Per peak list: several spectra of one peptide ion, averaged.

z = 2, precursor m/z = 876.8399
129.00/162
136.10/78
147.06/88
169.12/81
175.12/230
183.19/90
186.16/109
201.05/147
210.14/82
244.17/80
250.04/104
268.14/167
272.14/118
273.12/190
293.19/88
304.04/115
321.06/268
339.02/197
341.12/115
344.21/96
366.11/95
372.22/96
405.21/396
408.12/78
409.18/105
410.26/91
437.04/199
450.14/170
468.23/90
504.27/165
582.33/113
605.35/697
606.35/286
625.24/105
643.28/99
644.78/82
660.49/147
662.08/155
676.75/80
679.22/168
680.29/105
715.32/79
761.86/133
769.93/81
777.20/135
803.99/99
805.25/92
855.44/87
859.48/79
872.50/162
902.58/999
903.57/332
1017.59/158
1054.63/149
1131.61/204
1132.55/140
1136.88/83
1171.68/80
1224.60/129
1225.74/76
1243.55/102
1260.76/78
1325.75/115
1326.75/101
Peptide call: S(ph)S(ph)SAENDPTVTVTER
How sure: 40%
Close rivals: S(ph)SS(ph)AENDPTVTVTER, probability 35%; SS(ph)S(ph)AENDPTVTVTER, probability 25%
Same sequence; the site is what is uncertain.
Fragment matches (best match): y1 (175.12), y2 (304.04), y3 (405.21), y4 (504.27), y5 (605.35), y5+i (606.35), y8 (902.58), y8+i (903.57), y9 (1017.59), y10 (1131.61), y10+i (1132.55), y11-NH3 (1243.55), y11 (1260.76)

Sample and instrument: The sample derives from Zea mays. Method used for fragmentation: HCD. Fragment tolerance: 0.5 m/z.